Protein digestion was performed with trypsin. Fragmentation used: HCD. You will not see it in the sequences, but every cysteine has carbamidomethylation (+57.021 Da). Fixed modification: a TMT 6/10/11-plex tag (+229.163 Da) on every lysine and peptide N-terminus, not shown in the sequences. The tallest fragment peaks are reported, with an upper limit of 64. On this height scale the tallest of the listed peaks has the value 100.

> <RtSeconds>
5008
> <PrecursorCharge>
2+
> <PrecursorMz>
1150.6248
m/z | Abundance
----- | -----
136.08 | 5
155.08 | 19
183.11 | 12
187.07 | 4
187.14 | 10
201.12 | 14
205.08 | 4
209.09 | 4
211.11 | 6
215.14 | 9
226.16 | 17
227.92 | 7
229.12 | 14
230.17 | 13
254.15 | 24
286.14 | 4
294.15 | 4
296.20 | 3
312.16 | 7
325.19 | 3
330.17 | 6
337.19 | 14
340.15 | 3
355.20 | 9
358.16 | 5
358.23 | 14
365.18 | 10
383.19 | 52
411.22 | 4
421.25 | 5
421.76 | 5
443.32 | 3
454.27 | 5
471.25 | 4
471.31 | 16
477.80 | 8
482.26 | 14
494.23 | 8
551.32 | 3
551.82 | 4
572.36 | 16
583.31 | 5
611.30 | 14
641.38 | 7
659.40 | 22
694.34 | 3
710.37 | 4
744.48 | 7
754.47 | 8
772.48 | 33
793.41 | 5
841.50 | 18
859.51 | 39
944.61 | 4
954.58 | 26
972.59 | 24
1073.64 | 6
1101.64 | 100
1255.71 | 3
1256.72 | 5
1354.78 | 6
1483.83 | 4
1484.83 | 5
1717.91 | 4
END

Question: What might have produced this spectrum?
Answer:
1. QITSISIEPGVEVEVTIADA, probability 0.99

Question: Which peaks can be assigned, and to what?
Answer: 155.08 = internal PG | 183.11 = internal SI-H2O | 187.07 = y2-H2O | 187.14 = internal IT-CO | 201.12 = internal SI | 205.08 = y2 | 211.11 = internal VE-H2O | 215.14 = internal IT | 229.12 = internal VE | 230.17 = cleaved tag | 254.15 = internal PGV | 286.14 = internal GVE | 312.16 = internal SIE-H2O | 330.17 = internal SIE | 340.15 = internal EVE-H2O | 358.16 = internal EVE | 358.23 = b1 | 383.19 = internal EPGV | 443.32 = a2 | 471.31 = b2 | 482.26 = internal PGVEV | 572.36 = b3 | 611.30 = internal PGVEVE | 641.38 = b4-H2O | 659.40 = b4 | 744.48 = a5 | 754.47 = b5-H2O | 772.48 = b5 | 841.50 = b6-H2O | 859.51 = b6 | 954.58 = b7-H2O | 972.59 = b7 | 1073.64 = a8 | 1101.64 = b8 | 1255.71 = b10 | 1354.78 = b11 | 1483.83 = b12 | 1484.83 = b12 M+1

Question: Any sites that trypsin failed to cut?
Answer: None.

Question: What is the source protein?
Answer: Small ribosomal subunit protein uS10 (RPS20, P60866), residues 100 to 119.

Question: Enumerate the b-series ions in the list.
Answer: b1, b2, b3, b4, b5, b6, b7, b8, b10, b11 and b12.

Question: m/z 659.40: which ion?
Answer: The peak at m/z 659.40 is the ion b4, which here means the first 4 residues (QITS), charge 1+.